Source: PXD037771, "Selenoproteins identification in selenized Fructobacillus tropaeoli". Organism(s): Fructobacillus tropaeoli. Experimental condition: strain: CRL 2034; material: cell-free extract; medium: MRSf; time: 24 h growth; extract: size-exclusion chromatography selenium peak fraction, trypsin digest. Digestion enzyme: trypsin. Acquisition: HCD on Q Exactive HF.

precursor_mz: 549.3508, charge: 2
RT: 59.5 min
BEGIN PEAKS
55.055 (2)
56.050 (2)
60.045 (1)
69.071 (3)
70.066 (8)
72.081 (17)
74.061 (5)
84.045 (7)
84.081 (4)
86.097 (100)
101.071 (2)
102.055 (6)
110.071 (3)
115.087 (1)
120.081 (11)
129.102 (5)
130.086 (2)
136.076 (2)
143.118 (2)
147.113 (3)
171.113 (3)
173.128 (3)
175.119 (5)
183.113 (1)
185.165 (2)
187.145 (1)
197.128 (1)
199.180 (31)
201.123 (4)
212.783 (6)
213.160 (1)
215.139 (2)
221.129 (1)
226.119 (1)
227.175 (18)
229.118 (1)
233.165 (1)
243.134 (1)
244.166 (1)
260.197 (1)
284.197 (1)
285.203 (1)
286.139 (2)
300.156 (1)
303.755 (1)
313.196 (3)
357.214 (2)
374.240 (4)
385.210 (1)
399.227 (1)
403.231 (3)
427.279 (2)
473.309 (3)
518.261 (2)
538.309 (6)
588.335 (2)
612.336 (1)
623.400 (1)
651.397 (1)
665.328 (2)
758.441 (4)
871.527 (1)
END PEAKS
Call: ILIGLDVNLK (high)
Formula: C51H92N12O14; Calculated monoisotopic mass: 1096.6856 Da; Precursor error: +1.3 ppm; Share of listed intensity explained: 67%; Protein match: ATP-binding subunit ClpA (ClpA) (FTRO_0050940, A0A3F3H046); Species: Fructobacillus tropaeoli; Order taken from the database: G4-L5
Peak annotations:
  72.08 imm. V
  84.08 imm. K-NH3
  86.10 imm. L/I
  129.10 y1-H2O
  130.09 y1-NH3
  143.12 int IG-CO
  147.11 y1
  171.11 int IG
  199.18 a2
  201.12 int LD-CO
  227.18 b2
  229.12 int LD
  260.20 y2
  284.20 int LIG
  286.14 int GLD
  357.21 y3-NH3
  374.24 y3
  385.21 int GLDV
  399.23 int IGLD
  473.31 y4
  588.34 y5
  758.44 y7
  871.53 y8